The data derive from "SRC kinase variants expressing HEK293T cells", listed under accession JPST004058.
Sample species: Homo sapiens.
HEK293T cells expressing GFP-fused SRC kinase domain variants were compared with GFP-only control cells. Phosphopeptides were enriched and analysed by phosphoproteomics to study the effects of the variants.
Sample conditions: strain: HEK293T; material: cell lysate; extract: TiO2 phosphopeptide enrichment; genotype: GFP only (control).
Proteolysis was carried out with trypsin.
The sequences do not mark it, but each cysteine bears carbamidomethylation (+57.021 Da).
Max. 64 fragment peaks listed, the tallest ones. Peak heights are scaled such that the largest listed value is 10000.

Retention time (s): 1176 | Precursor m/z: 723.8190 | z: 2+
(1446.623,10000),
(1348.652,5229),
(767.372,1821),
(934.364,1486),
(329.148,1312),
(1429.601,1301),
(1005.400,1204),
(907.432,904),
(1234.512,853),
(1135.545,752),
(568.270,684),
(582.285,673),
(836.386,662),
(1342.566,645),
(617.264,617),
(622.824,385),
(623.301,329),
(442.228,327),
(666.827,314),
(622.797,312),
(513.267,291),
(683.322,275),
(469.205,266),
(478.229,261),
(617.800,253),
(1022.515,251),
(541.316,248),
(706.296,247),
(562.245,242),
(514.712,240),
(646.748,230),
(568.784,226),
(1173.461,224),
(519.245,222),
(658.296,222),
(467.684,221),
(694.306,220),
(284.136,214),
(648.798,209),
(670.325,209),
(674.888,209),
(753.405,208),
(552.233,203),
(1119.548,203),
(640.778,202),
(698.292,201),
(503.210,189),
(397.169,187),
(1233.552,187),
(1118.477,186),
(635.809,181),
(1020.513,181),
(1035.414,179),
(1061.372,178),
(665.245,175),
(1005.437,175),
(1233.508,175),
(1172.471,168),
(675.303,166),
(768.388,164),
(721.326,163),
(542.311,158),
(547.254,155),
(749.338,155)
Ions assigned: b3 (329.148); b4 (442.228); y7^2+ (467.684); y8^2+ (503.210); b5 (513.267); y10-H3PO4^2+ (568.270); b6-H3PO4 (582.285); y10^2+ (617.264); y11-H3PO4^2+ (617.800); y5 (670.325); y6 (767.372); y7-H3PO4 (836.386); y8-H3PO4 (907.432); y7 (934.364); y8 (1005.400); y9-H3PO4 (1020.513); b9 (1035.414); y9 (1118.477); y10-H3PO4 (1135.545); b10 (1172.471); y10 (1233.508); p (1446.623)
Sequence: NVDLAS[+79.9663]PEEHQK, 0.99
PTMs: phosphorylation on S6
Elemental formula: C57H92N17O25P
Precursor error: +3.2 ppm
Matched intensity: 58%
Bond coverage: 8 of 11
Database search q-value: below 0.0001
Protein match: Protein PALS1 (PALS1, Q8N3R9)
Location: 20-31
Organism: Homo sapiens
Precursor neutral mass: 1445.623 Da